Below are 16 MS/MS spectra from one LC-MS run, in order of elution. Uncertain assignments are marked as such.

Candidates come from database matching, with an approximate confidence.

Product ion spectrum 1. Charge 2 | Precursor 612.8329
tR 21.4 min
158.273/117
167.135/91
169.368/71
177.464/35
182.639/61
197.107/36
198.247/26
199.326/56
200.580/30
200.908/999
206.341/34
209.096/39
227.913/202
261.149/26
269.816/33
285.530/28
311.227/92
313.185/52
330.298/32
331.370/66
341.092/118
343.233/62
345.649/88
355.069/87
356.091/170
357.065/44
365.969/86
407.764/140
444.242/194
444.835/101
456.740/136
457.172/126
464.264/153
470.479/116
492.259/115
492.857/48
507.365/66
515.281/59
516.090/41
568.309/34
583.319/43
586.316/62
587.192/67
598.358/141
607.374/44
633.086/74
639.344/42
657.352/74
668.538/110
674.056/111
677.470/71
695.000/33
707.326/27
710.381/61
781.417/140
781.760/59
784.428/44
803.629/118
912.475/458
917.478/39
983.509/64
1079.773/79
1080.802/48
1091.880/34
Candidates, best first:
1. AAVAPSAAAAPAEK: strong, 85%
Precursor error: +0.2 ppm | Intensity explained: 24%
What each peak is: {"b4": 313.185, "y4": 444.242, "y10²⁺": 456.740, "y11²⁺": 492.259, "y5": 515.281, "b7": 568.309, "y6": 586.316, "b8": 639.344, "y7": 657.352, "b9": 710.381, "b10": 781.417, "y10": 912.475, "y11": 983.509}

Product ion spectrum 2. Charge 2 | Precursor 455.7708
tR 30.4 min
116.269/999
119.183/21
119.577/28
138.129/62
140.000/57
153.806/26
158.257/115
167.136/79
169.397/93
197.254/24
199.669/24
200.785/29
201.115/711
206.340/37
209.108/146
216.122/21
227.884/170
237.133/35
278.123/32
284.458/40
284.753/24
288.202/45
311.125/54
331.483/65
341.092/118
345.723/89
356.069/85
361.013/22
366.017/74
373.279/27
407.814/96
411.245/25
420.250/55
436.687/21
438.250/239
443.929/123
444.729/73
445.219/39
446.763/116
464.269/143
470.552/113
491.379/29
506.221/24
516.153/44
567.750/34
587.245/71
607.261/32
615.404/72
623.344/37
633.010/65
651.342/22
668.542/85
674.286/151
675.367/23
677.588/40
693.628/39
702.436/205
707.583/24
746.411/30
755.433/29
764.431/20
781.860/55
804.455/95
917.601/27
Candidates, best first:
1. AHSIQ[Deamidated]IIK: strong, 85%
Precursor error: -1.4 ppm | Intensity explained: 11%
What each peak is: {"b3-H2O": 278.123, "y3": 373.279, "y7-H2O²⁺": 411.245, "y7²⁺": 420.250, "p-H2O²⁺": 446.763, "y5": 615.404, "a6": 623.344, "b6": 651.342, "y6": 702.436, "b7-H2O": 746.411, "b7": 764.431}

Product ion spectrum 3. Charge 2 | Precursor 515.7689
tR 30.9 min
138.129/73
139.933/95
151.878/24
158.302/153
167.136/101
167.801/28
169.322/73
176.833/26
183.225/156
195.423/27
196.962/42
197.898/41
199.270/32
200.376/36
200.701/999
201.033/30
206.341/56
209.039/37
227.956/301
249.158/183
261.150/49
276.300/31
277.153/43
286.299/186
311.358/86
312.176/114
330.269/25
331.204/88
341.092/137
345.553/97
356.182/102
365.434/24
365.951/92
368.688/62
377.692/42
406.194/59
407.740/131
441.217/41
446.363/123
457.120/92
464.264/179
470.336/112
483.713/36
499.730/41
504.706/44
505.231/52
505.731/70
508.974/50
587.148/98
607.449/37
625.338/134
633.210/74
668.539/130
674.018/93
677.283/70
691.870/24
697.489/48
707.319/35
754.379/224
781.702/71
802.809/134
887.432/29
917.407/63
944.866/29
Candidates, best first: unassigned

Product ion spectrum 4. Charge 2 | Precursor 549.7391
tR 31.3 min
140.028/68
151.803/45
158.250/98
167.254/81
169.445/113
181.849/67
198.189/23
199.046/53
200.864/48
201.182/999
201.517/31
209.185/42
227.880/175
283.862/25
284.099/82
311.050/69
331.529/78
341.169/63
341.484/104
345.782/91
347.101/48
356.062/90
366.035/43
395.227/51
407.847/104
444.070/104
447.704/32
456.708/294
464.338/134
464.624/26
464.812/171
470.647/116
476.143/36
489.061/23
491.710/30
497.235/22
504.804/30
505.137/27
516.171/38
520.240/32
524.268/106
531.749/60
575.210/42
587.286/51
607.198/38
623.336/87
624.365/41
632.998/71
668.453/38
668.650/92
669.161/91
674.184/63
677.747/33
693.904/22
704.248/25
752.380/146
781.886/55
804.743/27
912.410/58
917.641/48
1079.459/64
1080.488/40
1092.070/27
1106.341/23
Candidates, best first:
1. NAC[+58.0055]EVQ[+0.9840]TFK: very weak, 25%
What each peak is: {"b3": 347.101, "y3": 395.227, "b4": 476.143, "y4": 524.268, "b5": 575.210, "y5": 623.336, "b6": 704.248, "y6": 752.380}

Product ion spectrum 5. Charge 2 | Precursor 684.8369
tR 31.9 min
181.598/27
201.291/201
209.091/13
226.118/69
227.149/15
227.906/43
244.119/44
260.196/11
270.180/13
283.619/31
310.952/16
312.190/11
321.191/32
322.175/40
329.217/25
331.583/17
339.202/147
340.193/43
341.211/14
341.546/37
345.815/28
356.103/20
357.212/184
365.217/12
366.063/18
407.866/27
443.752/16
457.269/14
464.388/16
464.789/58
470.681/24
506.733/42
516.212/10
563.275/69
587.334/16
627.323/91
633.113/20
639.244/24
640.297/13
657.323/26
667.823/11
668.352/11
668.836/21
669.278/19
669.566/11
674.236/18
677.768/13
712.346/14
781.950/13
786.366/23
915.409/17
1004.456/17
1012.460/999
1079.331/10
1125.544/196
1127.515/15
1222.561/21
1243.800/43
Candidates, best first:
1. DKLPQ[Deamidated]EYEAFK: very strong, 99%
Precursor error: -1.2 ppm | Intensity explained: 64%
What each peak is: {"b2-H2O": 226.118, "a3": 329.217, "b3-H2O": 339.202, "b3": 357.212, "y3": 365.217, "y8²⁺": 506.733, "y9²⁺": 563.275, "y10²⁺": 627.323, "y5-NH3": 640.297, "y5": 657.323, "b6": 712.346, "y6": 786.366, "y7": 915.409, "b8": 1004.456, "y8": 1012.460, "y9": 1125.544, "b10": 1222.561}

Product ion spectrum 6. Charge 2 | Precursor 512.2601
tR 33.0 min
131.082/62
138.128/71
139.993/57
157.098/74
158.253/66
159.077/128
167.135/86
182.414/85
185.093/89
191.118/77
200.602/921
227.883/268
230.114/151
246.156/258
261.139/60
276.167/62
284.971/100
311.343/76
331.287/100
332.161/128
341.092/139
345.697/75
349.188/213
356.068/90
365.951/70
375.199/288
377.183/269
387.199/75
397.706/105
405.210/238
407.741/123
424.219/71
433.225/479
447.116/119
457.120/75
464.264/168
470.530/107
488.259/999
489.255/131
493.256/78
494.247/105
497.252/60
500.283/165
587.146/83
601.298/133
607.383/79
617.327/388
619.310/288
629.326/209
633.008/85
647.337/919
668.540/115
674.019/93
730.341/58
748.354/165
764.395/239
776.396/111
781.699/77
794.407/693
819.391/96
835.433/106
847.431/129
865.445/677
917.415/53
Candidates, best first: no peptide assigned

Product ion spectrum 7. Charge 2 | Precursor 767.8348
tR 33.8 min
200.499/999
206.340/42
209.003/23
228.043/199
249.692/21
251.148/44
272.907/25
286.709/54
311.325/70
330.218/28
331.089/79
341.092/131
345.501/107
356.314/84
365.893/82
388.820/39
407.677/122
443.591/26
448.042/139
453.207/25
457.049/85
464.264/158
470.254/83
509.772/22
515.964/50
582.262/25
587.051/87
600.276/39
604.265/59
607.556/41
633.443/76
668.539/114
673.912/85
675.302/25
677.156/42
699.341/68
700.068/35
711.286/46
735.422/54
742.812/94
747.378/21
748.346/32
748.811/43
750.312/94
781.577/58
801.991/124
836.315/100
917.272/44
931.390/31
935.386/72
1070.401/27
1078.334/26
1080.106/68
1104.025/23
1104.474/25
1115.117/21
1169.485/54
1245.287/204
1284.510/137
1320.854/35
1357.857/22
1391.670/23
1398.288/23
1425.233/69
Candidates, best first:
1. LHDSFVC[+58.0055]AGGQ[+0.9840]EGR: strong, 85%
What each peak is: {"b2": 251.148, "b4": 453.207, "b5-H2O": 582.262, "b5": 600.276, "y6": 604.265, "y7": 675.302, "b6": 699.341, "y13²⁺": 711.286, "y8": 836.315, "b8": 931.390, "y9": 935.386, "y11": 1169.485, "y12": 1284.510}

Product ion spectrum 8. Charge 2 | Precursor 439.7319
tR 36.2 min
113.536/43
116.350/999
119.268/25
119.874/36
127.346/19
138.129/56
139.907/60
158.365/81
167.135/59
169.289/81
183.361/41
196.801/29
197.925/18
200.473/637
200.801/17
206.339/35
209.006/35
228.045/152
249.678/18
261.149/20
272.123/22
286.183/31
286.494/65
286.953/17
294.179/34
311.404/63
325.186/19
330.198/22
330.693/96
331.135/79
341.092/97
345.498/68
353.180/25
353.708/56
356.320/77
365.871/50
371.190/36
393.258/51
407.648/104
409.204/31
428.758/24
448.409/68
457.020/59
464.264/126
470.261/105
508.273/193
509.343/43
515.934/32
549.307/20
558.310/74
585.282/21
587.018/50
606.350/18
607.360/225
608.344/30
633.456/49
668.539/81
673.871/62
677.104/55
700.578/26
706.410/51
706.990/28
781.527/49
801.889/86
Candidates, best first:
1. GN[Deamidated]VVVN[Deamidated]FK: very weak, 30%
What each peak is: {"b3": 272.123, "y2": 294.179, "b4-H2O": 353.180, "y6²⁺": 353.708, "b4": 371.190, "y3": 409.204, "b5": 470.261, "y4": 508.273, "b6": 585.282, "y6": 706.410}

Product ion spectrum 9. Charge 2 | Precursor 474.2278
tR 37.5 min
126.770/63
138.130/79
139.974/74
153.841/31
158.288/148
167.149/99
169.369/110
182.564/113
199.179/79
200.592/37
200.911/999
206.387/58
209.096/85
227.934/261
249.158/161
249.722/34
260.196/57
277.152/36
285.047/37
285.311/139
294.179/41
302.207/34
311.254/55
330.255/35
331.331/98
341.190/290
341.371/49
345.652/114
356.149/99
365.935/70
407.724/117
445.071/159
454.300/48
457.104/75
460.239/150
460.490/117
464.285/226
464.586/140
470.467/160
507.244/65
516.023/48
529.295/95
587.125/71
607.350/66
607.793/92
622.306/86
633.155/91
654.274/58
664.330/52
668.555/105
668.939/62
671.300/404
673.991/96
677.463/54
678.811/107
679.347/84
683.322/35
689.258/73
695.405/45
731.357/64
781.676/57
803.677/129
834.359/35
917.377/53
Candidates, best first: unidentified

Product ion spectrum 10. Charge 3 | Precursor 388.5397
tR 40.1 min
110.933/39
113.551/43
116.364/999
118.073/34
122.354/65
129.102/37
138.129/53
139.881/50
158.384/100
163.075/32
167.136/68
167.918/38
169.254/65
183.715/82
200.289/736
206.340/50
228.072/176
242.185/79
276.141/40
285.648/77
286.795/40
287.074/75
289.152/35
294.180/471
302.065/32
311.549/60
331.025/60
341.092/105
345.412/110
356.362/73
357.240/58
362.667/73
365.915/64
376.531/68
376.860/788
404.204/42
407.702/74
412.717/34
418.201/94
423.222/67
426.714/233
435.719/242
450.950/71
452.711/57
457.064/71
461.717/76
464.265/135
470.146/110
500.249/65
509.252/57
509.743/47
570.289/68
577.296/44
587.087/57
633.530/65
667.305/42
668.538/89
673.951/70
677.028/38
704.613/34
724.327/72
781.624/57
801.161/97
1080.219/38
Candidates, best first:
1. KLPTGN[Ammonia-loss]FEFK: moderate, 75%
What each peak is: {"y1-H2O": 129.102, "b2": 242.185, "y4²⁺": 285.648, "b6-NH3²⁺": 289.152, "y2": 294.180, "y6²⁺": 362.667, "y3": 423.222, "b8-H2O²⁺": 426.714, "b8²⁺": 435.719, "y8-H2O²⁺": 452.711, "y8²⁺": 461.717, "b9-H2O²⁺": 500.249, "b9²⁺": 509.252, "y9-NH3²⁺": 509.743, "y4": 570.289, "b6-NH3": 577.296, "y5": 667.305, "y6": 724.327}

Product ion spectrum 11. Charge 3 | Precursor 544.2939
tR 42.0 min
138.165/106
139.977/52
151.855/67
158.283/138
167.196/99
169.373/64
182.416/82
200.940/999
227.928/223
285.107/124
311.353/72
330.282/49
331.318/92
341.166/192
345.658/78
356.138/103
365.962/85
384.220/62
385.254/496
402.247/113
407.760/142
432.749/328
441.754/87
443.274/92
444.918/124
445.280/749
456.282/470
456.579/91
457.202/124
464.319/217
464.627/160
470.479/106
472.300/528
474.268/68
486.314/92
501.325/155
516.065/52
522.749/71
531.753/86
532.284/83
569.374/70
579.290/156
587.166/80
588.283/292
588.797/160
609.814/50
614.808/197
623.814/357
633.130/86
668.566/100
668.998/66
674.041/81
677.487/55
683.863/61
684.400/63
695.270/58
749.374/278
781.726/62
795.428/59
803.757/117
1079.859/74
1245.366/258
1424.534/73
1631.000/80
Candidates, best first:
1. FVHFFAPTDLAPLR: moderate, 65%
What each peak is: {"y7-H2O²⁺": 384.220, "y3": 385.254, "y8-H2O²⁺": 432.749, "y8²⁺": 441.754, "b9-H2O²⁺": 522.749, "b9²⁺": 531.753, "y5": 569.374, "b10-H2O²⁺": 579.290, "b11-H2O²⁺": 614.808, "b11²⁺": 623.814, "y12-H2O²⁺": 683.863, "y6": 684.400, "b6": 749.374}

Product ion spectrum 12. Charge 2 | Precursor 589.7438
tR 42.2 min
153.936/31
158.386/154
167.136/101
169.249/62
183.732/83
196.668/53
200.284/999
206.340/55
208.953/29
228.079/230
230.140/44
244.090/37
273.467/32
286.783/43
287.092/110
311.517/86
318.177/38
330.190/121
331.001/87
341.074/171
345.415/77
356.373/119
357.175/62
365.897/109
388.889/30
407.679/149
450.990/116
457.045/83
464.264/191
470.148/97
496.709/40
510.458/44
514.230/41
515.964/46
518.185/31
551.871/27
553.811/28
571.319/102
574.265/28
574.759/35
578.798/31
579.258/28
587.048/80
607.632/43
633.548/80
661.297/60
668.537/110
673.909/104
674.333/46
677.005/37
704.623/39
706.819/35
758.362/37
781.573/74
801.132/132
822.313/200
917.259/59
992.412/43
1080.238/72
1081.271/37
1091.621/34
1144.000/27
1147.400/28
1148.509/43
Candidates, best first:
1. DAGLC[+58.0055]FGYM[+15.9949]K: weak, 60%
What each peak is: {"b3": 244.090, "b4": 357.175, "y8²⁺": 496.709, "y4": 514.230, "b5": 518.185, "y5": 661.297, "y6": 822.313, "y8": 992.412}

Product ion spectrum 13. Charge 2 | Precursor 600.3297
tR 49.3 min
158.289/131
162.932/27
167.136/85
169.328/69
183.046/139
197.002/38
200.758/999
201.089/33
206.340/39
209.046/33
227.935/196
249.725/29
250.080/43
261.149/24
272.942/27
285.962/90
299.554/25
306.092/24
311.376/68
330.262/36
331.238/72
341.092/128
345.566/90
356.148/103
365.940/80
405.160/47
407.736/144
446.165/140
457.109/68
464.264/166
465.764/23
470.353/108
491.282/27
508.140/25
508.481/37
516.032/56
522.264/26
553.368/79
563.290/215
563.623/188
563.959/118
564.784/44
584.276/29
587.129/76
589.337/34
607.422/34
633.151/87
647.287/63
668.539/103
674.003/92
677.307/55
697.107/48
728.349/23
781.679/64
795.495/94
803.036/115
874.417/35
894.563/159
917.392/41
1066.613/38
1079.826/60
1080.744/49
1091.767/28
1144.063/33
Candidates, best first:
1. LVLGGLEIVGDD: moderate, 70%
What each peak is: {"y3": 306.092, "y4": 405.160, "b6": 553.368, "y6": 647.287, "b8": 795.495, "y9": 874.417, "b9": 894.563, "b11": 1066.613}

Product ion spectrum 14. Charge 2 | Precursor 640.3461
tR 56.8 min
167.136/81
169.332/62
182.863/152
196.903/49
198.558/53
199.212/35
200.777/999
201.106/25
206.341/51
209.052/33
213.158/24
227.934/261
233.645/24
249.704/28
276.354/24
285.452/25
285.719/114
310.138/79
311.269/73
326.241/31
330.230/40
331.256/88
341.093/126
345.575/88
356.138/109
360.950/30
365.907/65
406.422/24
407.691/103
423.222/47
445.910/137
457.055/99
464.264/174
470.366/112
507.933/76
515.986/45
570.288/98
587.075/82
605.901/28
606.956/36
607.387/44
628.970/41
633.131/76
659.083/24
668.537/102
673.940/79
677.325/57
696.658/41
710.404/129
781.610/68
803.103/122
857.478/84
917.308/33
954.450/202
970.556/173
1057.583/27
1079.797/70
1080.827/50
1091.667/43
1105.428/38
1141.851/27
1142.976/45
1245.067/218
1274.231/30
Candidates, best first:
1. VLLPDTAFISGF: very strong, 99%
Precursor error: -6.5 ppm | Intensity explained: 16%
What each peak is: {"b2": 213.158, "y3": 310.138, "b3": 326.241, "y4": 423.222, "y5": 570.288, "b7": 710.404, "b8": 857.478, "y9": 954.450, "b9": 970.556, "b10": 1057.583}

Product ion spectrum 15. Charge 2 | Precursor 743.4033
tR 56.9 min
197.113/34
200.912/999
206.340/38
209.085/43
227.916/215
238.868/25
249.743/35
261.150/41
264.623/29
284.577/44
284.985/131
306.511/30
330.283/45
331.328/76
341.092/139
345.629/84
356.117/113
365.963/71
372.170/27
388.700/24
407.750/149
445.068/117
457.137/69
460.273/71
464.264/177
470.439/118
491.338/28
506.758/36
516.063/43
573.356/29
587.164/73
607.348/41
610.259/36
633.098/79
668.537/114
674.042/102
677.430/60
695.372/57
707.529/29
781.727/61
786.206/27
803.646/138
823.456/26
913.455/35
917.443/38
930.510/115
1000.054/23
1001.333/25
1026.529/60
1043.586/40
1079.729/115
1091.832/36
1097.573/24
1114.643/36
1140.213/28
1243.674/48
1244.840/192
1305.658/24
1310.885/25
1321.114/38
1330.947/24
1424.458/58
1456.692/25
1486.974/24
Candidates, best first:
1. IQ[Deamidated]EAIDQ[Deamidated]LLALEK: moderate, 70%
What each peak is: {"b3": 372.170, "y4": 460.273, "y5": 573.356, "b8": 913.455, "y8": 930.510, "b9": 1026.529, "y9": 1043.586, "b10": 1097.573, "y10": 1114.643, "y11": 1243.674}

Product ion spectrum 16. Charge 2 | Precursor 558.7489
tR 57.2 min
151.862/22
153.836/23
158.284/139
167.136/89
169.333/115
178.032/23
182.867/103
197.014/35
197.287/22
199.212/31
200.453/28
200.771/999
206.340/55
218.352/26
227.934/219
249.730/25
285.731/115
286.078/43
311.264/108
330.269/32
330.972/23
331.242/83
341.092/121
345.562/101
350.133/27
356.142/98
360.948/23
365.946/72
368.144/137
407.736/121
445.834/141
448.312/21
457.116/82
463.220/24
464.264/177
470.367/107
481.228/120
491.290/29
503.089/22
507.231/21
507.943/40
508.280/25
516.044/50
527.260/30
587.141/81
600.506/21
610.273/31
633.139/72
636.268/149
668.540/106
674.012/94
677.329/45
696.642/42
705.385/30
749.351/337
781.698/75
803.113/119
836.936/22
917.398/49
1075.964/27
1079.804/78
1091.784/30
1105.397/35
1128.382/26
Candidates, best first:
1. LDMFELDSF: weak, 40%
What each peak is: {"y3-H2O": 350.133, "y3": 368.144, "y4-H2O": 463.220, "y4": 481.228, "b4": 507.231, "y5": 610.273, "b5": 636.268, "b6": 749.351}

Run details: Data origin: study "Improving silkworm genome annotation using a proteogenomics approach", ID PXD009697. This sample is of Bombyx mori origin. The protease here was trypsin. Note that the instrument was LTQ Orbitrap.